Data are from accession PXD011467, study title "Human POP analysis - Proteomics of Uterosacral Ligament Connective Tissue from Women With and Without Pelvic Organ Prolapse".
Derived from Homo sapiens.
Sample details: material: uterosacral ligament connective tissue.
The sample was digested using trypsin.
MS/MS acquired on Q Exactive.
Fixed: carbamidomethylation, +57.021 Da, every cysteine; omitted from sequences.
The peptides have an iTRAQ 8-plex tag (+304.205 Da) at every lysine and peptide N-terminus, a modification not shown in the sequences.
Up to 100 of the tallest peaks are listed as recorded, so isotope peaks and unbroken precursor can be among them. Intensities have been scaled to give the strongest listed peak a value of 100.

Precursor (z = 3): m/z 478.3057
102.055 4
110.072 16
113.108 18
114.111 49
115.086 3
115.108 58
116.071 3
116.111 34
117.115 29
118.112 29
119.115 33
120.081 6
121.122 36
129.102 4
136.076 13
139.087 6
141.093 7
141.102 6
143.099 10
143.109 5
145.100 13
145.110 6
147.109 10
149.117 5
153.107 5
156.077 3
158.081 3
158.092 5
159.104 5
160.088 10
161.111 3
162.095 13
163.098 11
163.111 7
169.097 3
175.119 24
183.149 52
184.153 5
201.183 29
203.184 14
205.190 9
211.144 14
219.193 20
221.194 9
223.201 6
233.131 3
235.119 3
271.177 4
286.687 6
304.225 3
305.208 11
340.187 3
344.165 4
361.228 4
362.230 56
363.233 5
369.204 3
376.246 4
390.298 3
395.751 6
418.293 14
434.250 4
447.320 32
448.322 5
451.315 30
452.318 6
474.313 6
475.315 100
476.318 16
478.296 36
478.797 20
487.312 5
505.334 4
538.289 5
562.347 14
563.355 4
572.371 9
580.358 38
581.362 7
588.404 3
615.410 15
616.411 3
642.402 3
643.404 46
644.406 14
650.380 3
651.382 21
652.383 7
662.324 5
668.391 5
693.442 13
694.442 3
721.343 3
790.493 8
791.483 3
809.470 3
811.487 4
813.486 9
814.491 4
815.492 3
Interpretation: GLPAPIEK (confidence 0.98)
Modified residues: only the fixed ones | Monoisotopic mass: 1431.8911 Da | Error: +2.9 ppm
Identified fragments: b2 = 475.32, reporter ion = 115.11, b1 = 362.23, reporter ion = 114.11, b4 = 643.40, y2 = 580.36, reporter ion = 121.12, reporter ion = 116.11, reporter ion = 119.12, a2 = 447.32, y1 = 451.32, reporter ion = 117.12, reporter ion = 118.11, reporter ion = 113.11, b2+i = 476.32, a4 = 615.41, b4+i = 644.41, y2-H2O = 562.35, y3 = 693.44, intact tag = 305.21, b3 = 572.37, y4 = 790.49, y2+i = 581.36, y4(2+) = 395.75, y1+i = 452.32, b1+i = 363.23, a2+i = 448.32, E immonium = 102.06, y2-H2O+i = 563.36, internal PIE = 340.19, y3+i = 694.44, a4+i = 616.41